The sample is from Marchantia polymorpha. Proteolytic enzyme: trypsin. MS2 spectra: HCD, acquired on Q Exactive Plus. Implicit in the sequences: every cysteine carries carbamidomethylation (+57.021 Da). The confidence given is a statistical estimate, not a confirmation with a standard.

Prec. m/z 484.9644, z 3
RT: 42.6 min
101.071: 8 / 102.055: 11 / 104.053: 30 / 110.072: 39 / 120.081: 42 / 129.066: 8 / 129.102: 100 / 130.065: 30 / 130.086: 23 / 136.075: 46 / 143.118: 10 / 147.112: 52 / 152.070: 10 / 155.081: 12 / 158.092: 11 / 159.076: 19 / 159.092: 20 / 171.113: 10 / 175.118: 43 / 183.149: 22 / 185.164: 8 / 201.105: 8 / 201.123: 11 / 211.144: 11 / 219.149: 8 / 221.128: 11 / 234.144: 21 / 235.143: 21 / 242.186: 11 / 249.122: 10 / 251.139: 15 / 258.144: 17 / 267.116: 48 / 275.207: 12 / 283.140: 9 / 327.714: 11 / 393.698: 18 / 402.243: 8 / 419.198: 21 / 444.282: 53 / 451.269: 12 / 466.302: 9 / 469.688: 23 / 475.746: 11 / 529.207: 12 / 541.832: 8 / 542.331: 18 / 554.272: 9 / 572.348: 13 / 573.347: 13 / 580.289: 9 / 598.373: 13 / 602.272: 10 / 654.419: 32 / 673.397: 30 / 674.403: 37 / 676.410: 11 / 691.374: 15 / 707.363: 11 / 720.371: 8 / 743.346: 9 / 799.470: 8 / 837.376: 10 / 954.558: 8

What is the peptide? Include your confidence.
TGVLKN[Deamidated]GKPIPISK
Certainty: 95%

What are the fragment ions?
129.102 [y1-18] | 130.086 [y1-17] | 147.112 [y1] | 159.076 [b2] | 234.144 [y2] | 258.144 [b3] | 327.714 [y6(2+)] | 444.282 [y4] | 541.832 [y10(2+)] | 598.373 [y11(2+)] | 654.419 [y6] | 676.410 [y13(2+)] | 799.470 [b8] | 954.558 [y9]

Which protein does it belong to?
Pyruvate kinase (AXG93_626s1010, A0A176W228), residues 235 to 248 (other genes whose proteins hold it: 1).